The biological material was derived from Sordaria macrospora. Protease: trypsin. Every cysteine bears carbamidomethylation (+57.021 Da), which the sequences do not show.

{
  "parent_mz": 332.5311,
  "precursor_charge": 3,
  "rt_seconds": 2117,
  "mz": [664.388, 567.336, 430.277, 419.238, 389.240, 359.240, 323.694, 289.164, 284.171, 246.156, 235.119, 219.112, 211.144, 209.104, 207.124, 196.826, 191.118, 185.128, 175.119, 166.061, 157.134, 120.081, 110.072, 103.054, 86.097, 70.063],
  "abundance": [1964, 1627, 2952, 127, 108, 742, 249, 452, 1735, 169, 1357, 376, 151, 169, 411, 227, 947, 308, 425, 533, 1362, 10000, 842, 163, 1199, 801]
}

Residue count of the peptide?
9 residues in total.

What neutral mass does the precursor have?
A neutral mass of 994.571 Da follows from (m/z − 1.00728) × 3.

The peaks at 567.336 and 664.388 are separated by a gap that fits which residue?
The step is 97.052; proline (P) has residue mass 97.053 and matches it.

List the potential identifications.
FALPHAIAR
Reliability: 99%

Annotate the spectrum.
P immonium = 70.06; L/I immonium = 86.10; H immonium = 110.07; F immonium = 120.08; AL-CO internal = 157.13; y1 = 175.12; AL internal = 185.13; a2 = 191.12; PH-CO internal = 207.12; HA internal = 209.10; LP internal = 211.14; b2 = 219.11; PH internal = 235.12; y2 = 246.16; y5 2+ = 284.17; y3 = 359.24; y7 2+ = 389.24; ALPH internal = 419.24; y4 = 430.28; y5 = 567.34; y6 = 664.39

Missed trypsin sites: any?
Zero missed sites.

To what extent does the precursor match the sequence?
theoretical_mz=332.5310; error=+0.2 ppm.

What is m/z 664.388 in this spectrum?
At m/z 664.388 the ion is y6, which denotes the last 6 residues (PHAIAR), charge 1+.

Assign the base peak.
The peak at m/z 120.081 comes from F immonium, that is, the immonium ion of phenylalanine.